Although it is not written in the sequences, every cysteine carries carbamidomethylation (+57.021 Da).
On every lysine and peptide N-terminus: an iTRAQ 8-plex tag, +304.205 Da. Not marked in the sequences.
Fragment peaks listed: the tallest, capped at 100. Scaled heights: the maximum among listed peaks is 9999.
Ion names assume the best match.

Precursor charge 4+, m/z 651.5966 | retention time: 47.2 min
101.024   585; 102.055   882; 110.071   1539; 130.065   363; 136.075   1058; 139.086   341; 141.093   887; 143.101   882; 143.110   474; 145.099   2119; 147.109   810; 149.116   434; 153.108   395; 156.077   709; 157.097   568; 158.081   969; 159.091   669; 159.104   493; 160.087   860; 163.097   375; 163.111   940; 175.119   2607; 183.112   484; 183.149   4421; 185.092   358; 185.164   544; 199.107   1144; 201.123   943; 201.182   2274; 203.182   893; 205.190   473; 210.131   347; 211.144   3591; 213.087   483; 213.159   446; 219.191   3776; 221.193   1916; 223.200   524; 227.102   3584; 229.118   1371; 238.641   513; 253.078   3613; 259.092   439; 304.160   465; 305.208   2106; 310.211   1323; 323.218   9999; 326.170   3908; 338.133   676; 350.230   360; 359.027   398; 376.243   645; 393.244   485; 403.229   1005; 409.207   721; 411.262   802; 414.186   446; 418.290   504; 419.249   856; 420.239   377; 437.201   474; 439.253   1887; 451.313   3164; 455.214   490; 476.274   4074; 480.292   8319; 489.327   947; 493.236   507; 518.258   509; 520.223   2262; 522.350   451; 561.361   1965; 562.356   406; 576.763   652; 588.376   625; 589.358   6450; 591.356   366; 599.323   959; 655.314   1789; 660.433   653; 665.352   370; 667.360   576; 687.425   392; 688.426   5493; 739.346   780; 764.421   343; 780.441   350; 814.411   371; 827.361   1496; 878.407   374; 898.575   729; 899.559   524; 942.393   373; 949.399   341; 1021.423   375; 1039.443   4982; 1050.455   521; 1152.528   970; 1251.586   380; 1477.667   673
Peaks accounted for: 175.12 [y_1 +R]; 403.23 [y_3 +LD]; 518.26 [y_4 +D]; 655.31 [y_5 +H]; 827.36 [y_7 +GD]; 414.19 [y_7++]; 942.39 [y_8 +D]; 1039.44 [y_9 +P]; 520.22 [y_9++]; 1152.53 [y_10 +L]; 576.76 [y_10++]; 1251.59 [y_11 +V]; 1477.67 [y_13 +PE]; 739.35 [y_13++]; 493.24 [y_13+++]; 419.25 [b_1 +N]; 476.27 [b_2 +G]; 589.36 [b_3 +L]; 688.43 [b_4 +V]; 898.58 [b_6 +PI]; 1021.42 [y_9-H2O]; 561.36 [a_3]; 660.43 [a_4]; 310.21 [int(LVP)]; 326.17 [int(VEP)]; 439.25 [int(PIVE)]; 455.21 [int(VEPE)]; 665.35 [int(PIVEPE)]; 102.06 [immonium E]; 110.07 [immonium H]
Proposed sequence: NGLVPIVEPEVLPDGDHDLDR
Confidence: secure
Modifications: only the fixed ones | Formula: C107[13C]7H183N30[15N]O38 | Monoisotopic mass: 2602.3545 Da | Cleavages seen: 15 of 20 | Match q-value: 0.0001

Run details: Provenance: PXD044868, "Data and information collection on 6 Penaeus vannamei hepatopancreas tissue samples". The material is from Penaeus vannamei. Experimental condition: material: hepatopancreas; treatment: white spot syndrome virus infection; time: 12 h post infection. Enzymatic digestion was performed using trypsin. MS used: Q Exactive HF.